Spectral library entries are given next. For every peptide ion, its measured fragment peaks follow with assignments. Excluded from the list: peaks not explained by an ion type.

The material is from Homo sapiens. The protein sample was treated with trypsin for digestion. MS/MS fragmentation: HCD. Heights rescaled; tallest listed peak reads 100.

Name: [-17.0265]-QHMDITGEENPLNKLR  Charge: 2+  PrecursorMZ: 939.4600
175.120	34	y1
221.105	13	a2
249.098	70	b2
288.204	10	y2
380.140	11	b3
495.167	100	b4
580.259	32	a5
608.248	8	b5
740.476	30	y6
854.520	10	y7
1169.631	38	y10
1270.680	52	y11
1498.802	10	y13
Est. probability: 99%

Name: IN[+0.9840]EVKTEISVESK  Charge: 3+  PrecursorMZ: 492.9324
129.102	72	y1-H2O
130.086	13	y1-NH3
147.112	16	y1
187.106	2	internal-SV
201.123	29	a2
216.135	10	y2-H2O
217.082	13	internal-ES
228.169	12	internal-VK
229.118	26	b2
231.096	5	internal-TE
234.144	48	y2
245.076	32	internal-N[+0.9840]E
344.145	4	internal-N[+0.9840]EV
345.177	20	y3-H2O
358.159	6	b3
363.186	17	y3
429.230	3	internal-EISV
462.254	4	y4
502.272	5	y9-NH3++
510.780	18	y9++
549.289	36	y5
551.306	3	y10-H2O++
560.314	16	y10++
615.831	25	y11-H2O++
624.838	5	y11++
662.371	17	y6
673.347	19	y12-H2O++
682.348	100	y12++
791.415	16	y7
815.419	6	b7
874.452	4	y8-H2O
892.461	68	y8
1020.551	24	y9
Est. probability: 99%

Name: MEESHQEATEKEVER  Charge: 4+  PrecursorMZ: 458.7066
175.118	48	y1
225.098	13	internal-SH
231.096	15	internal-TE
233.094	36	a2
261.089	15	b2
304.160	19	y2
322.174	8	y5-NH3++
330.686	17	y5++
386.202	8	y3-NH3
395.204	10	y6++
403.228	51	y3
445.731	11	y7++
452.556	18	y11+++
481.250	19	y8++
481.566	24	y12+++
482.199	11	internal-ESHQ
514.262	11	y4-H2O
524.580	16	y13+++
532.271	100	y4
536.765	13	y9-H2O++
545.770	14	y9++
567.594	18	y14+++
567.927	23	y14+++ 13C
600.795	13	y10-H2O++
601.290	30	y10-NH3++
609.801	10	y10++
660.366	40	y5
678.332	13	y11++
721.841	17	y12++
789.407	16	y6
890.459	9	y7
961.488	9	y8
Est. probability: 99%

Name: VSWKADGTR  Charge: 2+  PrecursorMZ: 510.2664
72.081	45	immonium V
84.081	27	immonium K-NH3
158.092	2	y1-NH3
159.091	89	immonium W
159.111	23	a2
175.119	19	y1
187.108	15	b2
246.123	13	internal-SW-CO
251.121	13	y5-H2O++
251.147	3	b4++
256.107	6	internal-SW-H2O
274.118	10	internal-SW
315.180	12	y3-H2O
315.665	6	y6-NH3++
324.177	21	y6++
333.187	55	y3
355.177	10	b3-H2O
408.706	3	y7-NH3++
417.215	54	y7++
448.214	23	y4
451.728	3	y8-H2O++
460.732	75	y8++
501.263	20	p-H2O++
519.251	100	y5
647.345	62	y6
687.347	3	b6
833.425	18	y7
920.463	7	y8
Est. probability: 99%

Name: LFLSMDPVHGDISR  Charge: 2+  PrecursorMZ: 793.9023
110.072	2	immonium H
120.081	17	immonium F
173.129	1	internal-LS-CO
175.119	5	y1
197.128	2	internal-PV
201.123	8	internal-LS
229.118	1	internal-DI
233.164	44	a2
261.159	60	b2
314.152	3	internal-LSM-H2O
330.180	2	internal-FLS-H2O
332.161	1	internal-LSM
334.106	2	internal-SMD
334.185	1	internal-PVH
348.190	4	internal-FLS
374.242	9	b3
375.235	21	y3
440.734	14	y8++
443.265	6	b4-H2O
447.191	11	internal-LSMD
461.276	5	b4
473.232	1	y4-NH3
498.248	5	y9++
547.283	22	y5
563.769	5	y10++
607.284	18	y11++
663.825	24	y12++
684.339	24	y6
707.339	5	b6
737.360	7	y13++
783.409	6	y7
784.894	2	p-H2O++
880.461	100	y8
995.489	25	y9
1126.531	12	y10
1212.568	4	b11
1213.560	36	y11
1326.639	12	y12
Est. probability: 99%